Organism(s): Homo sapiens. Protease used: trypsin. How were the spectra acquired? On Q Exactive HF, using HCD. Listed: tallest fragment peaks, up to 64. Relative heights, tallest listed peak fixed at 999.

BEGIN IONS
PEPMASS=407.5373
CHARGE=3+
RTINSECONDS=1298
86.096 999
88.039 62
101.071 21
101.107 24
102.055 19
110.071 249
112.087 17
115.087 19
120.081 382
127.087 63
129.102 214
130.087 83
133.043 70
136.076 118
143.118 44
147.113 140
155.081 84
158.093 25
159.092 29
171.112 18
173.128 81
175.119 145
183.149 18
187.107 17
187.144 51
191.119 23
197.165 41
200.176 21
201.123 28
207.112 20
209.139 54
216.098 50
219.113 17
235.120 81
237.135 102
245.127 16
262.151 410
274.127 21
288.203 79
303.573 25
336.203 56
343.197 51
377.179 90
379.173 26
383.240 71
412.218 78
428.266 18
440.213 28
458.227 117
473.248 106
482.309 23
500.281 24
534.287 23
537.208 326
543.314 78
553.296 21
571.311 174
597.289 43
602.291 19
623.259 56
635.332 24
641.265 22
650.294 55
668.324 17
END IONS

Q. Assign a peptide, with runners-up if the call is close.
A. KVDDIIC[Carbamidomethyl]DSR (confident, 99%)

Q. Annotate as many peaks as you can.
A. 86.096: imm L/I, 88.039: imm D, 101.107: a1, 112.087: imm R-NH3, 133.043: imm C(cam), 158.093: y1-NH3, 175.119: y1, 200.176: a2, 245.127: y2-NH3, 262.151: y2, 343.197: b3, 377.179: y3, 440.213: b4-H2O, 458.227: b4, 537.208: y4, 543.314: a5, 553.296: b5-H2O, 571.311: b5, 650.294: y5
Probable co-eluting peptide: HPGSFDVVHVK (3+), giving 147.113: y1, 235.120: b2, 379.173: b4, 383.240: y3, 482.309: y4, 641.265: b6